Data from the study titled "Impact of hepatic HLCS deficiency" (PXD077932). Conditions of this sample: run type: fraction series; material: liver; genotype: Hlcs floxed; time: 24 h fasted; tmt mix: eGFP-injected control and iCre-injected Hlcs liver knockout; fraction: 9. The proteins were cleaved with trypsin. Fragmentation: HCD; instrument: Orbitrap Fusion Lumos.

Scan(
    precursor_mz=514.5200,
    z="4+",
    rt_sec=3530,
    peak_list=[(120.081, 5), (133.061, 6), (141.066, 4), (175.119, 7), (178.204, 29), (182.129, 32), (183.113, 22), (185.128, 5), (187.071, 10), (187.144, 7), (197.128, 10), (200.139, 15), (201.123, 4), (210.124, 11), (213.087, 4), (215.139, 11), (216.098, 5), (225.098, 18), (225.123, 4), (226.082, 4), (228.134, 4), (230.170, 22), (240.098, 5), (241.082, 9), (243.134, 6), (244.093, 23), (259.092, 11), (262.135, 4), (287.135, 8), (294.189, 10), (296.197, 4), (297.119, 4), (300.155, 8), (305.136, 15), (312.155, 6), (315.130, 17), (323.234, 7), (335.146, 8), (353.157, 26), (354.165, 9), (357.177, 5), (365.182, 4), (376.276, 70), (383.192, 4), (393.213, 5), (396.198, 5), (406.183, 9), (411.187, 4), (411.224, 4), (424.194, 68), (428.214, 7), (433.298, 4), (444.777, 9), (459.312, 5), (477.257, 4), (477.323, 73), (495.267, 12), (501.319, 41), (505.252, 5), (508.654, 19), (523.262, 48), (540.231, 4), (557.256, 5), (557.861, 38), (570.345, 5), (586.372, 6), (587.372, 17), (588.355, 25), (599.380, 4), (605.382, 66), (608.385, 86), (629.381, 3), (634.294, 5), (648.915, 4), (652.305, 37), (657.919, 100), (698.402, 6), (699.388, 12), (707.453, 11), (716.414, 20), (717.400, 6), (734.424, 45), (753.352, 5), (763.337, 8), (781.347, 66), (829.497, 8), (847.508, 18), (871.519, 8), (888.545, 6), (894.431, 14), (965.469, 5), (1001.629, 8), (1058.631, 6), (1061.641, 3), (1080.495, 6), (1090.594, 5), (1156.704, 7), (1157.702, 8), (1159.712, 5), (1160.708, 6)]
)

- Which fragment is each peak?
  376.276 y1 +K[+229.1629], 477.323 y2 +T, 605.382 y3 +Q, 734.424 y4 +E, 847.508 y5 +L, 1090.594 y7 +DQ, 225.098 b2 +HS, 353.157 b3 +Q, 424.194 b4 +A, 523.262 b5 +V, 262.135 b5++, 652.305 b6 +E, 781.347 b7 +E, 894.431 b8 +L, 965.469 b9 +A, 1080.495 b10 +D, 459.312 y2-H2O, 587.372 y3-H2O, 588.355 y3-NH3, 294.189 y3-H2O++, 716.414 y4-H2O, 717.400 y4-NH3, 829.497 y5-H2O, 335.146 b3-H2O, 406.183 b4-H2O, 505.252 b5-H2O, 634.294 b6-H2O, 763.337 b7-H2O, 396.198 a4, 495.267 a5, 753.352 a7, 185.128 internal LA, 187.071 internal AD, 215.139 internal EL-CO, 216.098 internal SQ, 225.123 internal EL-H2O, 241.082 internal EE-H2O, 243.134 internal EL, 244.093 internal DQ, 259.092 internal EE, 287.135 internal SQA, 300.155 internal AVE, 315.130 internal ADQ, 357.177 internal DQL, 428.214 internal QAVE, 230.170 whole tag

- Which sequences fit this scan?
  HSQAVEELADQLEQTK[+229.1629]
Confidence in the match: firm

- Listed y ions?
  y1, y2, y3, y4, y5 and y7.

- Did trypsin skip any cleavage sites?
  There are none.

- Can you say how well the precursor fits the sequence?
  The error is +1.3 ppm relative to the theoretical m/z of 514.5194.

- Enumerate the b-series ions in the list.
  b2, b3, b4, b5, b6, b7, b8, b9 and b10.